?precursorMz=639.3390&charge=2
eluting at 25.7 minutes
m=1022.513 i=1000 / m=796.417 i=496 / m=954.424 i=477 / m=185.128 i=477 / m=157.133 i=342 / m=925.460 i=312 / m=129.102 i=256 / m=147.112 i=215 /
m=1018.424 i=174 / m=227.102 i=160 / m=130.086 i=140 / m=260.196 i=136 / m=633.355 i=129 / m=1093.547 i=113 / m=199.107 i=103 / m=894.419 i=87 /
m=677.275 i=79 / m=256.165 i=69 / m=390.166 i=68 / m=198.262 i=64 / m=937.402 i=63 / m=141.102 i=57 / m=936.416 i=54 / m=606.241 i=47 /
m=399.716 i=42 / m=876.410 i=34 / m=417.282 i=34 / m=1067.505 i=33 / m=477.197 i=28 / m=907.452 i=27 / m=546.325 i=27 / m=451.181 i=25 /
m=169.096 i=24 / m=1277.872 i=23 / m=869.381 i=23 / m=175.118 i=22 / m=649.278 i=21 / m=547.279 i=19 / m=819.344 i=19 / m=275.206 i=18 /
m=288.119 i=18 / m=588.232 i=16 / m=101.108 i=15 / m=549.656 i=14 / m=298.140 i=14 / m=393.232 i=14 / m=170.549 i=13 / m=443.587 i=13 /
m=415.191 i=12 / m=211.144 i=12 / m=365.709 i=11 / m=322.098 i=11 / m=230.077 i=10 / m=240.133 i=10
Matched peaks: 147.112 y1 +K | 275.206 y2 +K | 417.282 y4 +AA | 546.325 y5 +E | 633.355 y6 +S | 796.417 y7 +Y | 925.460 y8 +E | 1022.513 y9 +P | 1093.547 y10 +A | 547.279 y10^2 | 185.128 b2 +AL | 256.165 b3 +A | 129.102 y1-18 | 130.086 y1-17 | 907.452 y8-18 | 157.133 a2 | 141.102 internal AP-28 | 169.096 internal AP | 199.107 internal PE-28 | 227.102 internal PE | 288.119 internal SEA | 298.140 internal APE | 390.166 internal PEY | 451.181 internal YSEA | 477.197 internal PEYS | 606.241 internal PEYSE | 677.275 internal PEYSEA | 101.108 K immonium
Rank 1: ALAPEYSEAAKK
Confidence: 99%
PTMs: none
Formula: C57H92N14O19
Monoisotopic mass: 1276.6663 Da
Matched intensity: 75%
Neutral mass: 1276.663 Da
Residues the ladder does not order: A1-L2

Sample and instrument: The sample was obtained from Schistosoma mansoni. Sample conditions: material: esophageal fragment of adult worm; time: adult, 45 days after mouse infection. Peptides were generated by digestion with trypsin. The instrument in this experiment was Q Exactive HF.